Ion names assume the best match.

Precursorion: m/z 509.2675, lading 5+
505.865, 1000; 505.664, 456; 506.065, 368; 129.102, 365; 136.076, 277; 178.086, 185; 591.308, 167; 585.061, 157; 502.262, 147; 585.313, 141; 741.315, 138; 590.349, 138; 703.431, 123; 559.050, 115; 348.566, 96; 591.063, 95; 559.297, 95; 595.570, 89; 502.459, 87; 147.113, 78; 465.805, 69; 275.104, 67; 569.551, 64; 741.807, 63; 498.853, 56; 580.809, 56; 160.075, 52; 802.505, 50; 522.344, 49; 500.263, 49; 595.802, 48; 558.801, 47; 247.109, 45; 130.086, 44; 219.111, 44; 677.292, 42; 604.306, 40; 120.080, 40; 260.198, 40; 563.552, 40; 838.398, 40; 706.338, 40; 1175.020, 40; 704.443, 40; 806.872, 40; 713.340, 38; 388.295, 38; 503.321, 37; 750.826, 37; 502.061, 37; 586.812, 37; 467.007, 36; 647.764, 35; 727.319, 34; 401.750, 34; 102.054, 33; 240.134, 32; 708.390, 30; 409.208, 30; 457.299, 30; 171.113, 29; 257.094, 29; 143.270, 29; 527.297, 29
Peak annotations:
y1 +K 147.113
y2 +L 260.198
y3 +K 388.295
y4 +D 503.321
y5 +S 590.349
y6 +L 703.431
y7 +V 802.505
y7^2+ 401.750
y8^2+ +K 465.805
y9^2+ +I 522.344
y9^3+ 348.566
b12^2+ 806.872
y1-H2O 129.102
y1-NH3 130.086
b2-H2O 275.104
b10-NH3^2+ 677.292
b11-H2O^2+ 741.315
b11-NH3^2+ 741.807
a1 178.086
precursor-H2O^5+ 505.664
precursor-NH3^5+ 505.865
imm E 102.054
imm Y 136.076
precursor-NH3^5+ M+1 506.065
Likeliest peptide: (+42.01)-YSQKEDRYEEEIKVLSDKLK (90%)
PTMs: acetylation on the N-terminus
Molecular formula: C112H180N28O39
Explained intensity: 62%
Backbone bonds with an ion: 9 of 19
Protein: Tropomyosin alpha-1 chain (TPM1, P09493)
Protein positions: 214-233
Protein's organism: Homo sapiens
Order not shown by the fragments: Y1-E11

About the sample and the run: Sample organism: Homo sapiens. Proteins were cut into peptides with trypsin. Fragmentation technique: HCD.